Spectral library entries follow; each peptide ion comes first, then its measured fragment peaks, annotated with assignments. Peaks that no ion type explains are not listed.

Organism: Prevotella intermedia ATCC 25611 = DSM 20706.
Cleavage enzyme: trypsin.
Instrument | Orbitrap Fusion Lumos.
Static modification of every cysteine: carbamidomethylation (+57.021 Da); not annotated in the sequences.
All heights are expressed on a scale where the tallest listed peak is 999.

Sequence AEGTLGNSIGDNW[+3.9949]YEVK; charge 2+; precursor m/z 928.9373
129.102 287 y1-H2O
130.086 203 y1-NH3
136.075 137 immonium Y
147.113 401 y1
173.092 232 a2
173.129 211 int(SI-CO)
201.087 462 b2
201.123 299 int(SI)
215.139 109 int(TL)
246.182 292 y2
258.109 240 b3
341.146 451 b4-H2O
354.142 212 int(W[+3.9949]Y)
357.213 244 y3-H2O
359.156 233 b4
375.225 135 y3
454.230 176 b5-H2O
538.288 264 y4
728.358 115 y5
842.405 319 y6
957.431 134 y7
1014.455 999 y8
1127.537 292 y9
1214.569 384 y10
1328.610 141 y11
1329.619 164 y11 M+1
1368.611 141 y12-NH3
1385.630 537 y12
How sure: probable, 90%